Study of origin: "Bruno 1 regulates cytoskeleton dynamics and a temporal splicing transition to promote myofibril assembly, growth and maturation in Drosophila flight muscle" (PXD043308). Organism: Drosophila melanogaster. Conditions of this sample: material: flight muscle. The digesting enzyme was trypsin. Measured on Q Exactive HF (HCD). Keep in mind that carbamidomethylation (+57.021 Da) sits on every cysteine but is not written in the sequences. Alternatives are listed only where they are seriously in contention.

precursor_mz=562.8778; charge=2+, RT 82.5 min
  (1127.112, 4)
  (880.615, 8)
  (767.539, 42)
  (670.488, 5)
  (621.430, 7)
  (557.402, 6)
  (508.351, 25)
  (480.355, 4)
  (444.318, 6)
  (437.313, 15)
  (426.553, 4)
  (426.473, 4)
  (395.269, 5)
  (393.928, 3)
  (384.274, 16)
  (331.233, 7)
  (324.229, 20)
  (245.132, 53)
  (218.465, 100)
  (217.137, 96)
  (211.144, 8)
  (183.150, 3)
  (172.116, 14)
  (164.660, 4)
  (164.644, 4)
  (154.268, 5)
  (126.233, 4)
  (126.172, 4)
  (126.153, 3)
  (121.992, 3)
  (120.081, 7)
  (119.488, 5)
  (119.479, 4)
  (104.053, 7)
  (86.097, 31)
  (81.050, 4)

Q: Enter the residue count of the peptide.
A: Peptide length = 10 residues.

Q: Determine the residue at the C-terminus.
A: K (lysine).

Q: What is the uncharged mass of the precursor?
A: Neutral mass = 2 × (m/z − 1.00728) = 1123.741 Da.

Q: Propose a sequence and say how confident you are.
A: MLLPLLLALK [99%]

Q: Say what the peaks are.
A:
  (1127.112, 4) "n/a"
  (880.615, 8) "n/a"
  (767.539, 42) "y7"
  (670.488, 5) "y6"
  (621.430, 7) "internal-PLLLAL"
  (557.402, 6) "y5"
  (508.351, 25) "internal-PLLLA"
  (480.355, 4) "n/a"
  (444.318, 6) "y4"
  (437.313, 15) "internal-LLPL"
  (426.553, 4) "n/a"
  (426.473, 4) "n/a"
  (395.269, 5) "n/a"
  (393.928, 3) "n/a"
  (384.274, 16) "y7^2"
  (331.233, 7) "y3"
  (324.229, 20) "internal-LLP"
  (245.132, 53) "b2"
  (218.465, 100) "n/a"
  (217.137, 96) "a2"
  (211.144, 8) "internal-LP"
  (183.150, 3) "internal-LP-28"
  (172.116, 14) "n/a"
  (164.660, 4) "n/a"
  (164.644, 4) "n/a"
  (154.268, 5) "n/a"
  (126.233, 4) "n/a"
  (126.172, 4) "n/a"
  (126.153, 3) "n/a"
  (121.992, 3) "n/a"
  (120.081, 7) "n/a"
  (119.488, 5) "n/a"
  (119.479, 4) "n/a"
  (104.053, 7) "imm M"
  (86.097, 31) "imm L/I"
  (81.050, 4) "n/a"

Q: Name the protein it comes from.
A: RE74918p (CG1157, Q6NP44), residues 151 to 160; number of other genes with the same peptide: 2.

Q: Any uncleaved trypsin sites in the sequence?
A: Missed sites: 0.